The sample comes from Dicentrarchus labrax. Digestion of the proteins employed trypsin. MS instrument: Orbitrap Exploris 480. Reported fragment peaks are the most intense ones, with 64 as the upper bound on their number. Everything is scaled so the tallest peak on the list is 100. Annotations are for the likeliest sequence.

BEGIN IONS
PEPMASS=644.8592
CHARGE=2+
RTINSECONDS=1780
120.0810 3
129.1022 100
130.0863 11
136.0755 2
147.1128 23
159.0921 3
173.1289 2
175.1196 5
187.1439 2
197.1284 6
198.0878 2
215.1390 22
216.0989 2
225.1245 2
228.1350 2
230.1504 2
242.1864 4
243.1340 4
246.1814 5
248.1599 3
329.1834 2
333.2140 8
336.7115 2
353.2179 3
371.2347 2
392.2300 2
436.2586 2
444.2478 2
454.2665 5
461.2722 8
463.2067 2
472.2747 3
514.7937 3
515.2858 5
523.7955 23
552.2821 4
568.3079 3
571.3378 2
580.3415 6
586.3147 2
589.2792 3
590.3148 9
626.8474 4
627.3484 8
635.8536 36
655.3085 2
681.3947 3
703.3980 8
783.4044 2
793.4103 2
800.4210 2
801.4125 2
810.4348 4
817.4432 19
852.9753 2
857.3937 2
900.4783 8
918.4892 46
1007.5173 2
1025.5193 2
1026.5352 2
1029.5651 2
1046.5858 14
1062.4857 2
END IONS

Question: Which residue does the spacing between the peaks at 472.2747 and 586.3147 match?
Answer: Between the peaks lies a gap of 114.0400, matching asparagine (N), for which the residue mass is 114.0429.

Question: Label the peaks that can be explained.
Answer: 129.10 = y1-H2O; 918.49 = y8; 635.85 = precursor-H2O^2; 147.11 = y1; 523.80 = y9^2; 215.14 = a2; 817.44 = y7; 1046.59 = y9; 130.09 = y1-NH3; 590.31 = y5; 900.48 = y8-H2O; 333.21 = y3; 461.27 = y4; 703.40 = y6; 580.34 = y10^2; 515.29 = y9-NH3^2; 454.27 = b4-H2O; 246.18 = y2; 243.13 = b2; 242.19 = int LK; 810.43 = b7-H2O; 353.22 = b3-H2O; 472.27 = b4; 514.79 = y9-H2O^2; 568.31 = b5-H2O; 681.39 = b6-H2O; 586.31 = b5; 1025.52 = b9-H2O; 571.34 = y10-H2O^2; 444.25 = y4-NH3; 225.12 = b2-H2O; 800.42 = y7-NH3; 198.09 = int TN-H2O; 216.10 = int TN; 1029.57 = y9-NH3; 228.14 = int NL; 329.18 = int TNL; 230.15 = int KT

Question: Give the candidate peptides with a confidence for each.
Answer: ELKTNLEQSVK
Probability: 99%
Could also be: none

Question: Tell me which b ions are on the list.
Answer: b2, b4 and b5.

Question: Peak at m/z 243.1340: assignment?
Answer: The peak at m/z 243.1340 is assigned to b2, which represents the first 2 residues (EL), charge 1+.

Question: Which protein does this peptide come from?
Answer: Apolipoprotein A-IV (LOC127366627, A0A8C4DA12), residues 166 to 176.